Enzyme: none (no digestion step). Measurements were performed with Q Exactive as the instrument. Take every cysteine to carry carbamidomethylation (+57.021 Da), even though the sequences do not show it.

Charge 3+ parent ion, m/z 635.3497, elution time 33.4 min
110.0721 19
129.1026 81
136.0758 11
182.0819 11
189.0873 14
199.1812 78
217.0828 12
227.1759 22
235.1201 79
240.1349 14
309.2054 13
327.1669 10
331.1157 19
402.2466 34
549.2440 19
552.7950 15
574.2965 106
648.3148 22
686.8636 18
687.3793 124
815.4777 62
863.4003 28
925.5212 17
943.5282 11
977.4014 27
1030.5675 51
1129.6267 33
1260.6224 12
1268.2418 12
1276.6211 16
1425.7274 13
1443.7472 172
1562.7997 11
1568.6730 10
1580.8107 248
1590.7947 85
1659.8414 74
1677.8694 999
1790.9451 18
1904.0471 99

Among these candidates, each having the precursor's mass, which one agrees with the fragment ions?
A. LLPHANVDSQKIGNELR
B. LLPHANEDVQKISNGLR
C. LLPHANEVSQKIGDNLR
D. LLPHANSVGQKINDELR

The answer is C. Count of matched b and y ions: 7 for A, 7 for B, 13 for C and 6 for D.

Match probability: 99%
Fragment annotation:
1677.8694: y15
1580.8107: y14
1443.7472: y13
687.3793: y6
574.2965: y5
1904.0471: parent
235.1201: internal PH
199.1812: a2
1659.8414: y15-H2O
815.4777: y7
1030.5675: y9
402.2466: y3
1129.6267: y10
648.3148: internal PHANEV
227.1759: b2
549.2440: internal PHANE
110.0721: immonium H
1790.9451: y16
686.8636: y12++
925.5212: y8-H2O
1425.7274: y13-H2O
1562.7997: y14-H2O
943.5282: y8